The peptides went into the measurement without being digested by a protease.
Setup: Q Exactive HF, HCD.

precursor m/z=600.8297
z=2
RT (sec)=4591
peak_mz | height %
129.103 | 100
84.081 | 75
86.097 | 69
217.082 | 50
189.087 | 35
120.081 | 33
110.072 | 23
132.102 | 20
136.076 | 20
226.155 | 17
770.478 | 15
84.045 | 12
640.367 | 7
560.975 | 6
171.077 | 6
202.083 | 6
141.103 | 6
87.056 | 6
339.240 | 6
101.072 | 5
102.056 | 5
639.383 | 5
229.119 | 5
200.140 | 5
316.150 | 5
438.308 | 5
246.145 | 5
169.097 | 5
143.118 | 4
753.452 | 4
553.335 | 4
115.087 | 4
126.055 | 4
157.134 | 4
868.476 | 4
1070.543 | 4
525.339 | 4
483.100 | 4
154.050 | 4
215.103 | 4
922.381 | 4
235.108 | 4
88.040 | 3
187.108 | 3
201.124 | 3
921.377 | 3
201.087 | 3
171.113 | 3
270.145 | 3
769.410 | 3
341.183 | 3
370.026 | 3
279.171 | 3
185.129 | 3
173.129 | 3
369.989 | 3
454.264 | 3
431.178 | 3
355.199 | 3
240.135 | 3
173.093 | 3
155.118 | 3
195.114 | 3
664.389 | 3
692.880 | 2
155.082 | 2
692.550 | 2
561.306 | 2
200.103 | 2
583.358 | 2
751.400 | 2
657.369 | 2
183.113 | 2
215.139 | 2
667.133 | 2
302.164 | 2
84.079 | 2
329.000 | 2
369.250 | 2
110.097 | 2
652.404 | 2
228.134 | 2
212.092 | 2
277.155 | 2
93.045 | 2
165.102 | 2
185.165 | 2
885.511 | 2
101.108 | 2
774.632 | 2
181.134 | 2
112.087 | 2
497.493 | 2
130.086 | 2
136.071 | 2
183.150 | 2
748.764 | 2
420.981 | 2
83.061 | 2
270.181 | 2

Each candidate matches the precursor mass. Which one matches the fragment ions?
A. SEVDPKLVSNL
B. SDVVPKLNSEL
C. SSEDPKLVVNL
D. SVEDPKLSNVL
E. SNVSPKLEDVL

The answer is A, SEVDPKLVSNL. Matched b and y ion counts: 9 for A, 1 for B, 2 for C, 7 for D and 2 for E.

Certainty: confident, 99%
Ions assigned: {"immonium E-H2O": 84.05, "immonium K-NH3": 84.08, "immonium L/I": 86.10, "immonium N": 87.06, "immonium D": 88.04, "immonium K": 101.11, "immonium E": 102.06, "y1": 132.10, "a2": 189.09, "b2": 217.08, "y2-H2O": 228.13, "y2-NH3": 229.12, "y2": 246.15, "b3": 316.15, "int PKL": 339.24, "int DPK": 341.18, "b4": 431.18, "int PKLV": 438.31, "int DPKL": 454.26, "int PKLVS": 525.34, "int PKLVSN": 639.38, "b7-H2O": 751.40, "y7-NH3": 753.45, "b7": 769.41, "y7": 770.48, "b8": 868.48, "y8": 885.51}